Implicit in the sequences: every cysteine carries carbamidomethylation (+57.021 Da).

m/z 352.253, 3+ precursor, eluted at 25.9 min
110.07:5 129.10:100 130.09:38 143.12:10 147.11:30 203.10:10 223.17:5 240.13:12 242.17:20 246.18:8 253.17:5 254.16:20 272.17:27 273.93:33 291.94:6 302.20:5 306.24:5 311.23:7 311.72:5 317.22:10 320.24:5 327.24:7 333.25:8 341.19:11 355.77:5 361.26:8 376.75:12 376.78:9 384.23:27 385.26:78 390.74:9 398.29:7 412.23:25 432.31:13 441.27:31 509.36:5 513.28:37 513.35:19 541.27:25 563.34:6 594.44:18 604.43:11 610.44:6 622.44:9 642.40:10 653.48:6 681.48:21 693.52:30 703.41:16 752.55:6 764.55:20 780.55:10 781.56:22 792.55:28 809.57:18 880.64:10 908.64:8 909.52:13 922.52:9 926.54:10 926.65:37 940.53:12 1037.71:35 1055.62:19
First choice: KIRKLVAVK
Confidence: almost certain
Intensity explained: 30%
Bonds covered: 6 of 8
From protein: Mixed lineage kinase domain-like protein (MLKL, Q8NB16)
Residues: 419-427
Organism: Homo sapiens
Measured neutral mass: 1053.737 Da
Stretches of unproven order: I2-R3, K4-L5
Peak identities: 129.10 y_1-H2O, 130.09 y_1-NH3, 147.11 y_1, 246.18 y_2, 311.23 b_5-H2O^2+, 311.72 b_5-NH3^2+, 317.22 y_3, 320.24 b_5^2+, 361.26 b_6-NH3^2+, 398.29 b_3, 509.36 b_4-NH3, 622.44 b_5-NH3, 792.55 b_7-NH3, 809.57 b_7, 880.64 a_8, 908.64 b_8, 926.65 y_8

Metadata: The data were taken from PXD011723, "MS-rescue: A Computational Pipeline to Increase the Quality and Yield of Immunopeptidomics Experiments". Source species: Homo sapiens. Sample details: strain: Jurkat; material: cells; health: T-cell acute lymphoblastic leukemia; treatment: lysis with sodium deoxycholate; dose: 0.25% (w/v); extract: HLA class I immunoprecipitation (W6/32); fraction: pooled odd fractions. No protease was added before measurement. Spectrometer: Orbitrap Fusion Lumos.